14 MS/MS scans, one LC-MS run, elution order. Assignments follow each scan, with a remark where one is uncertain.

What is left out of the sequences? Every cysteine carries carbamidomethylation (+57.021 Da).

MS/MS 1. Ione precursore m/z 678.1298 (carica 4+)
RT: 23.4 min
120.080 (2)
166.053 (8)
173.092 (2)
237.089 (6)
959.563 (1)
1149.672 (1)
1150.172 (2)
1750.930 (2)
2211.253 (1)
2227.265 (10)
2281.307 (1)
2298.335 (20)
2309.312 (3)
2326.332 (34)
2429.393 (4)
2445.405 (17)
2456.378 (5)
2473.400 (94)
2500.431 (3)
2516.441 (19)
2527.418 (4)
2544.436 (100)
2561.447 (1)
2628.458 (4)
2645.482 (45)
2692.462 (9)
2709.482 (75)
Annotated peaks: y1 (166.053); y2 (237.089); y15 (1750.930); b3++ (173.092); b8 (959.563); b19 (2227.265); b20 (2326.332); b21 (2473.400); b22 (2544.436); b20-NH3 (2309.312); b21-NH3 (2456.378); b22-NH3 (2527.418); a20 (2298.335); a21 (2445.405); a22 (2516.441); precursor (2709.482); imm. F (120.080)
Best hit: [+42.0106]-SSKRTKTKTKKRPQRATSNVFAM[+15.9949]
Confidence: highly likely, 90%
Competing matches: n/a
Formula: C114H201N39O35S
Observed mass: 2708.490 Da

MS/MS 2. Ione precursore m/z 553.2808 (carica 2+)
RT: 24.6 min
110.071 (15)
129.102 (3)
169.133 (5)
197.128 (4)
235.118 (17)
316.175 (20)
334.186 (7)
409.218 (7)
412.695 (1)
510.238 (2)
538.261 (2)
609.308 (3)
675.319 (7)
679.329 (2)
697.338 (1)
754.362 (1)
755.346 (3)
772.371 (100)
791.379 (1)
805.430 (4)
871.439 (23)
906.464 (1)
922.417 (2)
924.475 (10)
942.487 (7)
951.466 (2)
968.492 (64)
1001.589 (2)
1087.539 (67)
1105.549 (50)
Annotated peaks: y3 (409.218); y4 (538.261); y5 (675.319); y6 (772.371); y7 (871.439); y8 (968.492); b2 (235.118); b3 (334.186); b6 (697.338); b8 (924.475); y6-H2O (754.362); y6-NH3 (755.346); y8-NH3 (951.466); b3-H2O (316.175); b6-H2O (679.329); b8-H2O (906.464); precursor (1105.549); int. PV-CO (169.133); int. PV (197.128); imm. H (110.071)
Best hit: HPVPHEARY
Confidence: almost certain, 99%
Competing matches: n/a
Formula: C50H72N16O13
Observed mass: 1104.547 Da

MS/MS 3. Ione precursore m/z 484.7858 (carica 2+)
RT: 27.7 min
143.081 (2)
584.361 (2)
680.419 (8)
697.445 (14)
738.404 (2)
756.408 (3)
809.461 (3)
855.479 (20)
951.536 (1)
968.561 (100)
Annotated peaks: y6 (697.445); b7 (738.404); y6-NH3 (680.419); precursor (968.561)
Best hit: AEAPRGRVL
Confidence: more likely than not, 80%
Competing matches: AAEPRGRVL - less likely, 5%
Observed mass: 967.557 Da

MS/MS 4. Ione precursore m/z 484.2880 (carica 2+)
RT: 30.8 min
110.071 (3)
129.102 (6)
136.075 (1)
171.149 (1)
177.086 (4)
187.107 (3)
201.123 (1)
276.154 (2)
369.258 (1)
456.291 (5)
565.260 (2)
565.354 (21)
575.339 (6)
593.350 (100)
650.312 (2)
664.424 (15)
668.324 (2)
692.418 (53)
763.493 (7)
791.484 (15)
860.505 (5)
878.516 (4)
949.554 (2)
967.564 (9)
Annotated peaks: y2 (177.086); y3 (276.154); b3 (369.258); b4 (456.291); b5 (593.350); b6 (692.418); b7 (791.484); b8 (878.516); b5-H2O (575.339); b8-H2O (860.505); a5 (565.354); a6 (664.424); a7 (763.493); precursor (967.564); int. VS (187.107); imm. H (110.071)
Best hit: RLVSHVVSA
Confidence: almost certain, 99%
Competing matches: n/a
Formula: C42H74N14O12
Observed mass: 966.561 Da

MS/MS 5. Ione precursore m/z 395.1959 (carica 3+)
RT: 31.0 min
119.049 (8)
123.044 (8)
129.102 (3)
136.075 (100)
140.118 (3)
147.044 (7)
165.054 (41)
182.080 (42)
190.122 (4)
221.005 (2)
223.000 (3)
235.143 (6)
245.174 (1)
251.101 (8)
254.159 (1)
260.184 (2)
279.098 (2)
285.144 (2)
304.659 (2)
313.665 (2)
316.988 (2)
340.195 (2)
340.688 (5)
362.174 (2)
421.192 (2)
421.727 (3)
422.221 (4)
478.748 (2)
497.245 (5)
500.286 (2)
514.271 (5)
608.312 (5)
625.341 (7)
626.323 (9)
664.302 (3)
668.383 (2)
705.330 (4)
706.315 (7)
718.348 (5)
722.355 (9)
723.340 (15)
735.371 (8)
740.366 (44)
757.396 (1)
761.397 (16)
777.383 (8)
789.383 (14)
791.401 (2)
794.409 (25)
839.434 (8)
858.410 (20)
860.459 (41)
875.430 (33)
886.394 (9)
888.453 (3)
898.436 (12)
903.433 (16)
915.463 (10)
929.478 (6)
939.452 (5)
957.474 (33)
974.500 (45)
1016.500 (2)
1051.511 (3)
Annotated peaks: y1 (182.080); b4 (497.245); b5 (625.341); b6 (740.366); b7 (903.433); y8-H2O (1051.511); b5-NH3 (608.312); b5-NH3++ (304.659); b6-H2O (722.355); b6-NH3 (723.340); b6-NH3++ (362.174); a7 (875.430); int. PREKD (626.323); int. PREKDY (789.383); imm. Y (136.075)
Best hit: NPREKDYVY
Confidence: almost certain, 99%
Competing matches: n/a
Formula: C53H78N14O17
Observed mass: 1182.566 Da

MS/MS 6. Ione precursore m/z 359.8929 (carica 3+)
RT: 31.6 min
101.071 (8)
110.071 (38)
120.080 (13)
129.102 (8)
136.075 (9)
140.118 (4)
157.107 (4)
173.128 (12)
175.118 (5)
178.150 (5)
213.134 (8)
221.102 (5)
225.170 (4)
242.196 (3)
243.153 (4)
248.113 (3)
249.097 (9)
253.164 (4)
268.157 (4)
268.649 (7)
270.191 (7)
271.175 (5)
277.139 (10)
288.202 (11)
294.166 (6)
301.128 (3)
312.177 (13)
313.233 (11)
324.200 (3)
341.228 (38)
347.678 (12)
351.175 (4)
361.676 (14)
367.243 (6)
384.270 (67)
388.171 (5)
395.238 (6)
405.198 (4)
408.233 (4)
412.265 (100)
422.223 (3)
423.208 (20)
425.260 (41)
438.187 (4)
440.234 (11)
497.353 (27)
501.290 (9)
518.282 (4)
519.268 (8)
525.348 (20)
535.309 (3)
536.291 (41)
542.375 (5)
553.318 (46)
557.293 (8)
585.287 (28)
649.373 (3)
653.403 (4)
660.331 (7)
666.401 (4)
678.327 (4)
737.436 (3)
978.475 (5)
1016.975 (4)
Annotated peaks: y2 (288.202); y3 (425.260); y3++ (213.134); y4 (553.318); y5 (666.401); y6 (737.436); b2 (270.191); b3 (341.228); b4 (412.265); b5 (525.348); b6 (653.403); y2-NH3 (271.175); y3-NH3 (408.233); y4-H2O (535.309); y4-NH3 (536.291); y4-NH3++ (268.649); y5-NH3 (649.373); b2-NH3 (253.164); b3-NH3 (324.200); b4-NH3 (395.238); a2 (242.196); a3 (313.233); a4 (384.270); a5 (497.353); int. HR (294.166); int. QHR (422.223); imm. Q (101.071); imm. H (110.071)
Best hit: RLAALQHRL
Confidence: almost certain, 99%
Competing matches: n/a
Formula: C47H84N18O11
Observed mass: 1076.657 Da

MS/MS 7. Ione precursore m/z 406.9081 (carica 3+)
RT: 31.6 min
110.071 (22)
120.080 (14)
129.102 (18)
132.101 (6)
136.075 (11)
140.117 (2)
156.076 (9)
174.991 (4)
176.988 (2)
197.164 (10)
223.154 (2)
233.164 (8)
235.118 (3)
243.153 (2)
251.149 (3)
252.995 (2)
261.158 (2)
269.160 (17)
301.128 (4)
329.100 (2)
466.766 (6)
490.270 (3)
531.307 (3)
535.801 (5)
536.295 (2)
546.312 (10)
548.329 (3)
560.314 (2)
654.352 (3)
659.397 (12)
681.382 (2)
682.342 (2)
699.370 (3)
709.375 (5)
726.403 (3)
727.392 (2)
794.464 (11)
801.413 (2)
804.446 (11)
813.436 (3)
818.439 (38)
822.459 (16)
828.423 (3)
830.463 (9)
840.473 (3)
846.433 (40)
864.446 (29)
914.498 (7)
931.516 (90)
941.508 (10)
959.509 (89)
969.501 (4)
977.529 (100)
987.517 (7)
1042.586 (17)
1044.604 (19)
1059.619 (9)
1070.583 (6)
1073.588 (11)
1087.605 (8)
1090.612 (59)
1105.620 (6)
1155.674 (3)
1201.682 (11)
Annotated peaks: y1 (132.101); y2 (269.160); y4 (560.314); y6 (830.463); y7 (977.529); y8 (1090.612); b5 (659.397); b8 (1087.605); y2-H2O (251.149); y6-NH3 (813.436); y8-NH3 (1073.588); b8-NH3 (1070.583); b8-NH3++ (535.801); a8 (1059.619); int. FNRK (546.312); imm. H (110.071); imm. F (120.080); imm. Y (136.075)
Best hit: KLFNRKYHL
Confidence: almost certain, 99%
Competing matches: n/a
Formula: C58H91N17O12
Observed mass: 1217.702 Da

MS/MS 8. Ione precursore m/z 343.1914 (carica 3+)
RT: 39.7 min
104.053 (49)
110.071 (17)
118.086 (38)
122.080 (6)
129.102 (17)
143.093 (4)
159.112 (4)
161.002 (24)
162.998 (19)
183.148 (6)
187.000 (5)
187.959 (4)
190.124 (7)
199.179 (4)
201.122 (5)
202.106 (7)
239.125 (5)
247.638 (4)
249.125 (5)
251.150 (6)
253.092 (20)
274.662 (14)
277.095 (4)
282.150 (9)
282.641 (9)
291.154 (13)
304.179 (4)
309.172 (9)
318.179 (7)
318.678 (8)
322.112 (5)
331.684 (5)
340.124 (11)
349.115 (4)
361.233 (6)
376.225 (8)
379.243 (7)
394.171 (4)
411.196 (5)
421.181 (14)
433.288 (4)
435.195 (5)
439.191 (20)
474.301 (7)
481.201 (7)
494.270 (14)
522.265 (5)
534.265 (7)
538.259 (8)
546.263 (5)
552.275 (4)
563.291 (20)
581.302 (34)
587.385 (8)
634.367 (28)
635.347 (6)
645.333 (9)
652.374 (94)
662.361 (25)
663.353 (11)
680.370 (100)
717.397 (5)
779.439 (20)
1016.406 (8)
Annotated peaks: y1 (118.086); y2 (249.125); b3 (379.243); b3++ (190.124); b4 (494.270); b4++ (247.638); b5 (581.302); b5++ (291.154); b6 (680.370); b7 (779.439); b3-H2O (361.233); b4-NH3++ (239.125); b5-H2O (563.291); b5-H2O++ (282.150); b5-NH3++ (282.641); b6-H2O (662.361); b6-H2O++ (331.684); a6 (652.374); int. LH (251.150); int. HD (253.092); int. HDS-H2O (322.112); int. HDS (340.124); int. HDSV (439.191); imm. M (104.053); imm. H (110.071)
Best hit: KLHDSVVMV
Confidence: almost certain, 99%
Competing matches: n/a
Formula: C45H78N12O13S
Observed mass: 1026.552 Da

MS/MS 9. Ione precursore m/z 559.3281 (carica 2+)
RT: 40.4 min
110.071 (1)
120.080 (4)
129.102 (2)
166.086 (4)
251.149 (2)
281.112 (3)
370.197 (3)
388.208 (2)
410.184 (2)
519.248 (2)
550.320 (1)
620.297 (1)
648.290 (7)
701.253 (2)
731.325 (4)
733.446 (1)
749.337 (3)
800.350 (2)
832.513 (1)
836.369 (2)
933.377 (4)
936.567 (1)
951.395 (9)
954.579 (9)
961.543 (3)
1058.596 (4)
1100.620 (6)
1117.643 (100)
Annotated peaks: y8 (961.543); b8 (936.567); b6-NH3 (733.446); b7-NH3 (832.513); precursor-H2O++ (550.320); precursor (1117.643)
Best hit: RPLRNLVSY
Confidence: highly likely, 90%
Competing matches: n/a
Formula: C50H84N16O13
Observed mass: 1116.642 Da
Probably mixed in: HLHMETSDF, charge 2, m/z 558.74; its peaks: y1 (166.086); b2 (251.149); y2 (281.112); b3 (388.208); b4 (519.248); b5 (648.290); b6 (749.337); b7 (836.369); b8 (951.395)

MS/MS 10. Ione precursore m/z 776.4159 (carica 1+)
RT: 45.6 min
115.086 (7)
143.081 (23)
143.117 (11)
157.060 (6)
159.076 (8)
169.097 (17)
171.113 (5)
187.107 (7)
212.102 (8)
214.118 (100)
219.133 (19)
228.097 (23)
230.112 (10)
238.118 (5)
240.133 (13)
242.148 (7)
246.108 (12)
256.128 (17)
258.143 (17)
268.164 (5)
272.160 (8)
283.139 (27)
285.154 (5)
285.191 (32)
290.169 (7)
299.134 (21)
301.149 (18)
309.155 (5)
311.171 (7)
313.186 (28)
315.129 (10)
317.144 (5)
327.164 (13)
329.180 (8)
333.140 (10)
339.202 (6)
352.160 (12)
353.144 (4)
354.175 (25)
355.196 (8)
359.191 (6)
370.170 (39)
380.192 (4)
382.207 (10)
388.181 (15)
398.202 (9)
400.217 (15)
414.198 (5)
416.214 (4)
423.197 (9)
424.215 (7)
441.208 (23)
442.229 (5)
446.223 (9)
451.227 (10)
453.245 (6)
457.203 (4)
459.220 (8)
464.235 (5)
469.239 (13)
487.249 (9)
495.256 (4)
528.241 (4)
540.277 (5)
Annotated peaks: y2 (219.133); y3 (290.169); y5 (464.235); b2 (143.081); b3 (214.118); b4 (313.186); b5 (400.217); b6 (487.249); y3-H2O (272.160); y4-H2O (359.191); y5-H2O (446.223); b5-H2O (382.207); b6-H2O (469.239); b7-H2O (540.277); a2 (115.086); a4 (285.191); int. SSA-H2O (228.097); int. AVS-H2O (240.133); int. AAV (242.148); int. SSA (246.108); int. AVS (258.143); int. AAVS (329.180); int. SSAS (333.140)
Best hit: AAAVSSASL
Confidence: highly likely, 85%
Competing matches: AAAVSSALS - less likely, 5%
Formula: C32H57N9O13
Observed mass: 775.409 Da

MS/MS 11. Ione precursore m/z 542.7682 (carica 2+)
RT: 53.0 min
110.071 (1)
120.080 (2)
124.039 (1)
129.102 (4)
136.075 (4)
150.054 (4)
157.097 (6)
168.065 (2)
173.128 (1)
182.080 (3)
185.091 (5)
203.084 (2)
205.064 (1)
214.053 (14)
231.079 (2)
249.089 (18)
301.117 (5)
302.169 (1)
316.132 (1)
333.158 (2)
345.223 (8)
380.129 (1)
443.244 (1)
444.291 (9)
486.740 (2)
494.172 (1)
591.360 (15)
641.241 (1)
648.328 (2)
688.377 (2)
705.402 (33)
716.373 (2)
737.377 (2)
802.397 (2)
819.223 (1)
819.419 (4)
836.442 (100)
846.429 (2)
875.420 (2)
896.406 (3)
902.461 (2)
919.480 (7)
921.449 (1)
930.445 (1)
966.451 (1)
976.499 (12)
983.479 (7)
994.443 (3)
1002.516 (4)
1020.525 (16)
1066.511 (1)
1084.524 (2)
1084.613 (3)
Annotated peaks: y3 (345.223); y4 (444.291); y5 (591.360); y6 (705.402); y7 (836.442); y8 (983.479); b2 (249.089); b3 (380.129); b4 (494.172); b5 (641.241); b7 (896.406); y6-NH3 (688.377); y7-NH3 (819.419); y8-CH4SO (919.480); y8-NH3 (966.451); b2-CH4SO (185.091); b2-H2O (231.079); b3-CH4SO (316.132); precursor (1084.524); imm. F (120.080)
Best hit: TM[+15.9949]MNFVRAV
Confidence: almost certain, 99%
Competing matches: n/a
Formula: C46H77N13O13S2
Observed mass: 1083.522 Da

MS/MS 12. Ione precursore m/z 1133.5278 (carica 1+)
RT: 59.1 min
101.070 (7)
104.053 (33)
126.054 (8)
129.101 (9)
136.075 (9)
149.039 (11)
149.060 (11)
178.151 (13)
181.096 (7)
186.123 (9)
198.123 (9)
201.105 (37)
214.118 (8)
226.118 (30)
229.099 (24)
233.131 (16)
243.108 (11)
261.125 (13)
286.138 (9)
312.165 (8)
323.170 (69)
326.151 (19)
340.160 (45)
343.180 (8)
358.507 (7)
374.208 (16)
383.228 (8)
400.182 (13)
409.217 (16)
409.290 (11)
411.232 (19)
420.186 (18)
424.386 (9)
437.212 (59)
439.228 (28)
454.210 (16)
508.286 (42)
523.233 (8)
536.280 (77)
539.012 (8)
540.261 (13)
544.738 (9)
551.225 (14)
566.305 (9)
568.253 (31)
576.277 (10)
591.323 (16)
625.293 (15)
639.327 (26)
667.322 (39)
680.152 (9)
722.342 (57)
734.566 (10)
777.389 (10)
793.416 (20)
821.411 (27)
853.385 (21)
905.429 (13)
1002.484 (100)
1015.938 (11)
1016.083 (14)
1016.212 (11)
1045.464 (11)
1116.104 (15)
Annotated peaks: y8 (905.429); y9 (1002.484); b2 (229.099); b3 (326.151); b4 (454.210); b5 (568.253); b6 (667.322); b8 (853.385); b5-NH3 (551.225); a2 (201.105); a5 (540.261); a6 (639.327); int. VGE (286.138); int. PPQ (323.170); int. PQN (340.160); int. NVGE (400.182); int. PPQN (437.212); int. PQNV (439.228); int. PPQNV (536.280); int. PQNVGE (625.293); imm. Q (101.070); imm. M (104.053); imm. Y (136.075)
Best hit: MPPQNVGEVY
Confidence: almost certain, 99%
Competing matches: n/a
Formula: C50H76N12O16S
Observed mass: 1132.521 Da

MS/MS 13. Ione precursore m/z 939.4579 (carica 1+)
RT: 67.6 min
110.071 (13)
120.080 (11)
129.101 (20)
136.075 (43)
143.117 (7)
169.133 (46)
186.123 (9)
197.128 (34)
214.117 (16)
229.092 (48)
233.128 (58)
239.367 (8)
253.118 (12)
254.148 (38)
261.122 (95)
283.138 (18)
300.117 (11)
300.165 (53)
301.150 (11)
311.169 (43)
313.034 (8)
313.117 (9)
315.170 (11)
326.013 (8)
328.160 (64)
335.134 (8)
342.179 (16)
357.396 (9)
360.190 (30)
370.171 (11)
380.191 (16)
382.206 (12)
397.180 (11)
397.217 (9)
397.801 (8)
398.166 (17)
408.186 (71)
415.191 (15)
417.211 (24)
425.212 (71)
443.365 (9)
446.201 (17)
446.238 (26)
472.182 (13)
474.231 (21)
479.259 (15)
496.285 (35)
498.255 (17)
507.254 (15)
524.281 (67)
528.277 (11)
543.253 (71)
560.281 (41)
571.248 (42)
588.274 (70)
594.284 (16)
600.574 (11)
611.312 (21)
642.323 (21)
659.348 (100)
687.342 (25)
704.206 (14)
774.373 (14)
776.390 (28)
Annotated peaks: y2 (253.118); y8 (776.390); b2 (261.122); b3 (360.190); b4 (417.211); b5 (474.231); b6 (588.274); b7 (687.342); b8 (774.373); b6-NH3 (571.248); a2 (233.128); a5 (446.238); a6 (560.281); a7 (659.348); int. VGG (214.117); int. GGN (229.092); int. PVG (254.148); int. NVS-H2O (283.138); int. NVS (301.150); int. PVGG (311.169); int. VGGN (328.160); int. PVGGN (425.212); int. PVGGNV (524.281); imm. F (120.080); imm. Y (136.075)
Best hit: YPVGGNVSF
Confidence: almost certain, 99%
Competing matches: n/a
Formula: C44H62N10O13
Observed mass: 938.451 Da

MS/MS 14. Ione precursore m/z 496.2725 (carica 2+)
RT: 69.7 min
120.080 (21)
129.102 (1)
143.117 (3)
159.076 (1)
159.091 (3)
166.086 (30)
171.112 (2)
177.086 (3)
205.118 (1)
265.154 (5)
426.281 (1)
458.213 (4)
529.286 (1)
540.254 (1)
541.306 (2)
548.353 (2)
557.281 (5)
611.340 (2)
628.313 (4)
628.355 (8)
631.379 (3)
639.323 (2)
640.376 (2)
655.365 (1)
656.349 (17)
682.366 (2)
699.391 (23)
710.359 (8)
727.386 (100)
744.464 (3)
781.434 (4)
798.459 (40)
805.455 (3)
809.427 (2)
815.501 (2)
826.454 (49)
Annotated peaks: y1 (166.086); y2 (265.154); y7 (805.455); b3 (458.213); b4 (557.281); b5 (656.349); b6 (727.386); b7 (826.454); b4-NH3 (540.254); b5-NH3 (639.323); b6-NH3 (710.359); b7-NH3 (809.427); a4 (529.286); a5 (628.355); a6 (699.391); a7 (798.459); int. VA-CO (143.117); int. VA (171.112); int. RVVA (426.281); imm. F (120.080); imm. W (159.091)
Best hit: WDRVVAVF
Confidence: almost certain, 99%
Competing matches: n/a
Formula: C48H70N12O11
Observed mass: 990.530 Da

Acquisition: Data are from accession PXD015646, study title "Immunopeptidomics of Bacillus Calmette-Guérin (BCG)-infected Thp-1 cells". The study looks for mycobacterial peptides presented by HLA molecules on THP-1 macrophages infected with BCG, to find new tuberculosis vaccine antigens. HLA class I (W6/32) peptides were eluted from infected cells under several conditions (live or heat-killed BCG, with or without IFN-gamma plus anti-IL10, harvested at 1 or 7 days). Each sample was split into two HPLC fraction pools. No digest: the peptides were measured without adding a protease. For these measurements the instrument was Orbitrap Fusion Lumos.